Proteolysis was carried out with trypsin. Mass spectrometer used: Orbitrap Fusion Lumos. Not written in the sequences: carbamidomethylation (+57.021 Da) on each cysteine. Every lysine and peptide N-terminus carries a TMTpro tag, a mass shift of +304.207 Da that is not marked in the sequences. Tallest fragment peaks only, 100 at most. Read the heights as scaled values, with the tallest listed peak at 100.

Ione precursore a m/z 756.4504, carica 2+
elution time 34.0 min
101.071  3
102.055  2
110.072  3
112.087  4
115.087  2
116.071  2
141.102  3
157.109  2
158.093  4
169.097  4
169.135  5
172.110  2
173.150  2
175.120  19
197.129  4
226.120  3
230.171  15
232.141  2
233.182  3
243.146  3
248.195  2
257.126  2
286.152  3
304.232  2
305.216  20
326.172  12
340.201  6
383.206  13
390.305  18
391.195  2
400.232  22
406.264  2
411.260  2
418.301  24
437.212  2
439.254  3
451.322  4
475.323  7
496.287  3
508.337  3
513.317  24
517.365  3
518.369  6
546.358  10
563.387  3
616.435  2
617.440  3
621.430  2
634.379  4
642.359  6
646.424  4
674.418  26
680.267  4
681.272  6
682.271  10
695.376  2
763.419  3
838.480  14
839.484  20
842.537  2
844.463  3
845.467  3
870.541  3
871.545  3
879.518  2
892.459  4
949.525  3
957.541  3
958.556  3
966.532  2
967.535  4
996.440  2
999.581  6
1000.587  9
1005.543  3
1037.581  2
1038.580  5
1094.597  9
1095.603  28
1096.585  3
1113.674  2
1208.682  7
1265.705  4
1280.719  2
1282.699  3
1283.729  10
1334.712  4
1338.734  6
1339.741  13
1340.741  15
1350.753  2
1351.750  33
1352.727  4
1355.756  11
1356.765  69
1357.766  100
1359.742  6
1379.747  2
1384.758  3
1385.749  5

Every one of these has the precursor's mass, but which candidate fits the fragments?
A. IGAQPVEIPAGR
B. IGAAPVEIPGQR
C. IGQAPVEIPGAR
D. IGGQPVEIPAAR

Candidate A. b and y ion matches: 15 for A, 7 for B, 12 for C and 5 for D.

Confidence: 0.99
Explained peaks: {"101.07": "imm Q", "102.06": "imm E", "112.09": "imm R-NH3", "157.11": "y1-H2O", "158.09": "y1-NH3", "175.12": "y1", "226.12": "internal PAG", "232.14": "y2", "257.13": "internal GAQ", "286.15": "y3-NH3", "305.22": "cleaved tag", "326.17": "internal PVE", "383.21": "y4-NH3", "390.31": "a1", "400.23": "y4", "418.30": "b1", "439.25": "internal PVEI", "475.32": "b2", "496.29": "y5-NH3", "513.32": "y5", "518.37": "a3", "546.36": "b3", "642.36": "y6", "646.42": "a4", "674.42": "b4", "838.48": "y8", "870.54": "b6", "871.55": "b6 isotope", "949.53": "y9-NH3", "966.53": "y9", "999.58": "b7", "1037.58": "y10", "1094.60": "y11"}